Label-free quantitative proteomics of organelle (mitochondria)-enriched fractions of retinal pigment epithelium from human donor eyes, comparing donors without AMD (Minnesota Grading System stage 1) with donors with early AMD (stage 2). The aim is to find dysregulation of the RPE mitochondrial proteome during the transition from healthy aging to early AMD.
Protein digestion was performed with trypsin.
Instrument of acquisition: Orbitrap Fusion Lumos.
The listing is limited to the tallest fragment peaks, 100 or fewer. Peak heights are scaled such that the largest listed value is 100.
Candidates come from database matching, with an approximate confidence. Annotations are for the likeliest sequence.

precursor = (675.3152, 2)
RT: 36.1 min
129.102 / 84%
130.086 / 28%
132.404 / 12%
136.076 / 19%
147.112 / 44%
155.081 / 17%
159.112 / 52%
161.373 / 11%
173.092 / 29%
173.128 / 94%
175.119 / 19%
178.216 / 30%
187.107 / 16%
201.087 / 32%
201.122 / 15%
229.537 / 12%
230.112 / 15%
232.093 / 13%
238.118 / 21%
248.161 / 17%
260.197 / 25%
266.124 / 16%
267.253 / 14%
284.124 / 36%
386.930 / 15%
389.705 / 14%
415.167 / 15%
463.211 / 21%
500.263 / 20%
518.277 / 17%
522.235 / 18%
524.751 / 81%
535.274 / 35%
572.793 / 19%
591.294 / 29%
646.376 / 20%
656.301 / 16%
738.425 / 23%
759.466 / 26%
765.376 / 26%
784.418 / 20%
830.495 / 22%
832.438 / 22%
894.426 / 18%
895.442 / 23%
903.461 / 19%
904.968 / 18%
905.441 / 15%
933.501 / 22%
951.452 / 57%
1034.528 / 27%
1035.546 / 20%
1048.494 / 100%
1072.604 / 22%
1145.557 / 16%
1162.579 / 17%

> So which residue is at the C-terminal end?
K (lysine).

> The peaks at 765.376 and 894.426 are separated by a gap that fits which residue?
Measured gap 129.050 versus residue mass 129.043: a match to glutamate (E).

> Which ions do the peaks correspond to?
129.10 = y1-H2O | 130.09 = y1-NH3 | 147.11 = y1 | 173.09 = a2 | 201.09 = b2 | 248.16 = y2 | 284.12 = b3-H2O | 415.17 = internal-PGEM | 524.75 = y10++ | 535.27 = y5 | 765.38 = y7 | 894.43 = y8 | 951.45 = y9 | 1048.49 = y10

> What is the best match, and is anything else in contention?
EATPGEMVSAETK - 0.99

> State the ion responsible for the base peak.
The annotation at m/z 1048.494 is y10, which stands for the last 10 residues (PGEMVSAETK), charge 1+.

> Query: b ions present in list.
b2.

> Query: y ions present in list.
y1, y2, y5, y7, y8, y9 and y10.

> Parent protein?
Centrosomal protein of 170 kDa protein B (CEP170B, Q9Y4F5), residues 301 to 313.